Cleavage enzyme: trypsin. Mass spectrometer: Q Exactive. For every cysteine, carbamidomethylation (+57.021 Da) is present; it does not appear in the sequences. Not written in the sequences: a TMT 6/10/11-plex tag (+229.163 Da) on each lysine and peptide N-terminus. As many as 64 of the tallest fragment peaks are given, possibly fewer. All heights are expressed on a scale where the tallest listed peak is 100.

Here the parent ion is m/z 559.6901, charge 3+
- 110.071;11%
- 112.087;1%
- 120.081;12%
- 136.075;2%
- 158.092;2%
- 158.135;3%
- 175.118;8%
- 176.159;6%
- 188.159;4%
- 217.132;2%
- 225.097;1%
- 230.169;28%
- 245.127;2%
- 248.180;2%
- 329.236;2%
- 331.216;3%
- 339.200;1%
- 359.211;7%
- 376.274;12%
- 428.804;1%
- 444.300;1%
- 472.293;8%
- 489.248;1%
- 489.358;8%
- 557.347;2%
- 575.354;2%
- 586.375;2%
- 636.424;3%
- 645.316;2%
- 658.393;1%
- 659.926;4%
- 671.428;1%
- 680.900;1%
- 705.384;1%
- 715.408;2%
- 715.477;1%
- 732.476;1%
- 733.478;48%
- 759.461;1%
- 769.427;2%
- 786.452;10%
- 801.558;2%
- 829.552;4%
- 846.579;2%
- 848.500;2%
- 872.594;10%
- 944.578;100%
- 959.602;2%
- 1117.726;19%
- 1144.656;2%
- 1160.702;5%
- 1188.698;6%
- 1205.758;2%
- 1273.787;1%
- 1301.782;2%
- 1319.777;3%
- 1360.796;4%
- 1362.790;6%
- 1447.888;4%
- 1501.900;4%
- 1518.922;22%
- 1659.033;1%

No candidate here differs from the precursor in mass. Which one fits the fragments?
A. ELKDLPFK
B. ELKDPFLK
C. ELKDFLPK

Answer: B, ELKDPFLK. A count of matched b and y ions gives 10 for A, 13 for B and 10 for C.

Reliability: firm, 99%
Peak assignments: b4 944.578 | y4 733.478 | cleaved tag 230.169 | y1 376.274 | immonium F 120.081 | b2 472.293 | y2 489.358 | b1 359.211 | b6 1188.698 | a6 1160.702 | y7(2+) 659.926 | b3 829.552 | a1 331.216 | y3 636.424 | internal PF 245.127 | internal LKD 586.375 | a3 801.558 | b7 1301.782 | y6 1205.758 | y5 848.500 | internal PF-CO 217.132 | a7 1273.787 | a2 444.300